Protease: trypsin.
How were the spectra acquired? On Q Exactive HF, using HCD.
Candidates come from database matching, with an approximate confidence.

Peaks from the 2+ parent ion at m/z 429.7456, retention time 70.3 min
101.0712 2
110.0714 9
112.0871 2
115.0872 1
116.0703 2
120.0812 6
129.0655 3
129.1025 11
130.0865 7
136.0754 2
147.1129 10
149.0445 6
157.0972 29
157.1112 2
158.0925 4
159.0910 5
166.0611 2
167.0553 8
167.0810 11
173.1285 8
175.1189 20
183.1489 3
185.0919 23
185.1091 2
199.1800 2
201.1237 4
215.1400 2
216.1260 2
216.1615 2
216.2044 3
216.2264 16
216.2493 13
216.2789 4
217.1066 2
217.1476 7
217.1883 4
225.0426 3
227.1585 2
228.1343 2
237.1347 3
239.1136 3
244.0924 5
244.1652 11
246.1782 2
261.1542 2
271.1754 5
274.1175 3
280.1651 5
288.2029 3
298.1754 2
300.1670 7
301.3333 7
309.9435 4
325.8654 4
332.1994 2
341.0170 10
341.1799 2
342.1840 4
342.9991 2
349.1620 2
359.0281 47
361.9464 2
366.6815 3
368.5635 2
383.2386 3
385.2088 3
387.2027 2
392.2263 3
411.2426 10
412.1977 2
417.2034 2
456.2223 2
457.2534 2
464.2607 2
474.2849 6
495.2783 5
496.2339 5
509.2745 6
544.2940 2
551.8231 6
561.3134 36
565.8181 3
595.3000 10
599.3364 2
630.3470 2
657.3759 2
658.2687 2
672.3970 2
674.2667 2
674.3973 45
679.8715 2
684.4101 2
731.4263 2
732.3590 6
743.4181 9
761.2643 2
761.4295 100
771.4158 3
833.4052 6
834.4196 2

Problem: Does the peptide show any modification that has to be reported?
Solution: No, nothing to report.

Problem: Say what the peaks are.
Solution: 175.1189 -> y1, 288.2029 -> y2, 474.2849 -> y3, 561.3134 -> y4, 674.3973 -> y5, 761.4295 -> y6, 185.0919 -> b2, 298.1754 -> b3, 385.2088 -> b4, 158.0925 -> y1-NH3, 271.1754 -> y2-NH3, 457.2534 -> y3-NH3, 657.3759 -> y5-NH3, 743.4181 -> y6-H2O, 167.0810 -> b2-H2O, 280.1651 -> b3-H2O, 157.0972 -> a2, 173.1285 -> internal-SL-CO, 201.1237 -> internal-SL, 274.1175 -> internal-SW, 387.2027 -> internal-LSW, 112.0871 -> R-NH3 immonium, 159.0910 -> W immonium

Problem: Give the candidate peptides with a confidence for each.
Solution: PSLSWLR, secure